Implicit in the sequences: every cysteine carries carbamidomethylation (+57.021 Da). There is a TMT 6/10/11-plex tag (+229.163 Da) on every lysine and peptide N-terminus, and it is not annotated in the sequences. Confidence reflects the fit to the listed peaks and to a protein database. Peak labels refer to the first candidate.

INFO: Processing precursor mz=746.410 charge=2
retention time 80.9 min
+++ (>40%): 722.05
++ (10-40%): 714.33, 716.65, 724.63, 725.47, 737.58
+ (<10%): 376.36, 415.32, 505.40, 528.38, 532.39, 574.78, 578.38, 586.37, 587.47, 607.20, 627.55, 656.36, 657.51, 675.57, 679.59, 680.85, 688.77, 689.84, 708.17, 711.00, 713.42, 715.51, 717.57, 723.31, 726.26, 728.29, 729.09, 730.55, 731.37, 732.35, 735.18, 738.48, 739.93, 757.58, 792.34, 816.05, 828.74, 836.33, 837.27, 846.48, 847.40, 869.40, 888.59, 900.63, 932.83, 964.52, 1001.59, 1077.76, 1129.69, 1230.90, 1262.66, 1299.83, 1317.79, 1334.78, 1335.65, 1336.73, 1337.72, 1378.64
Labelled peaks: 836.33 (y(7)), 964.52 (y(8)), 415.32 (b(2)), 528.38 (b(3)), 656.36 (b(4)), 757.58 (b(5)), 888.59 (b(6)), 1001.59 (b(7)), 1129.69 (b(8)), 1317.79 (b(10)), 586.37 (y(5)-H2O), 1299.83 (b(10)-H2O), 737.58 (prec-H2O^2+), 657.51 (b(4) isotope)
Suggested sequence: GQLQTMLQTSR
Assignment confidence: 0.99
Formula: C59[13C]4H111N18[15N]O20S; Calculated mass: 1490.8078 Da; Matched intensity: 21%; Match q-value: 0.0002; From protein: Centrobin (CNTROB, Q8N137); Protein positions: 104-114; Neutral mass: 1490.805 Da; Residues whose order the peaks leave open: G1-Q2, T9-S10

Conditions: The sample originates from Homo sapiens. Digest: trypsin. Fragmentation by CID; spectra measured on Orbitrap Fusion Lumos. Fragment m/z values are accurate only to about 0.5.